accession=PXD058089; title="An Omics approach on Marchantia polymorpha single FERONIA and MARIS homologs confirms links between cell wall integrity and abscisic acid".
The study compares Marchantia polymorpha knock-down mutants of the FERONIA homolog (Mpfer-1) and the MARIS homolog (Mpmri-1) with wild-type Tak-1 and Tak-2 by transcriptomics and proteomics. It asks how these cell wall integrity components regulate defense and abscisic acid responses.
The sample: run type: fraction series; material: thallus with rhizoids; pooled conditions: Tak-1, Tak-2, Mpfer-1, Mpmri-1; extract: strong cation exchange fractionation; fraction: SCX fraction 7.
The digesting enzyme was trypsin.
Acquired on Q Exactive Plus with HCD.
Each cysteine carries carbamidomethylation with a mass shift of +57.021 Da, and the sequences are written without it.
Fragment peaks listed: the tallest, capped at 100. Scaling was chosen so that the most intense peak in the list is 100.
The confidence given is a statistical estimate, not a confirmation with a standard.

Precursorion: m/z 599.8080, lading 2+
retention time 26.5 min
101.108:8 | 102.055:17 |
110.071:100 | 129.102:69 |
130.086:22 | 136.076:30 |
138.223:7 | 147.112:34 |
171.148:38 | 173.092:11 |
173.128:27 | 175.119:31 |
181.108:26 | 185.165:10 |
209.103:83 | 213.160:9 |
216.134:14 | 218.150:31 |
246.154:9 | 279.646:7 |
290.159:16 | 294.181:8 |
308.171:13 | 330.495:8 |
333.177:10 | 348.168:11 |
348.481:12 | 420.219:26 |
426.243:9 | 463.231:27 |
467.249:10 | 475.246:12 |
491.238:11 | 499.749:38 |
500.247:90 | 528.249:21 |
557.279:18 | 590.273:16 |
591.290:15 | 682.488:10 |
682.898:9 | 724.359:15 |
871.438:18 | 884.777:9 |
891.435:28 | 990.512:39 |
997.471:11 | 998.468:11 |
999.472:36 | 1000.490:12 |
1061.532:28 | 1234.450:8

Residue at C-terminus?
Lysine (K).

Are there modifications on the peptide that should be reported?
Yes - deamidation on N7.

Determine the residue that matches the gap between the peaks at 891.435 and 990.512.
Spacing 99.077 -> valine (V), residue mass 99.068.

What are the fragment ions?
147.11	y1 +K
218.15	y2 +A
333.18	y3 +D
475.25	y5 +AA
590.27	y6 +N[+0.9840]
891.44	y9 +TSL
990.51	y10 +V
1061.53	y11 +A
209.10	b2 +HA
308.17	b3 +V
724.36	b7
491.24	b10^2 +AAD
129.10	y1-H2O
130.09	y1-NH3
290.16	b3-H2O
181.11	a2
591.29	parent-NH3^2
101.11	K immonium
110.07	H immonium

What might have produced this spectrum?
#1 HAVTSLN[+0.9840]AADAK: 99%

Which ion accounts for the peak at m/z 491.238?
The peak at m/z 491.238 is assigned to b10^2, which represents the first 10 residues (HAVTSLNAAD), charge 2+.

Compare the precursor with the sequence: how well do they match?
Theoretical m/z = 599.8068, thus error = +2.1 ppm.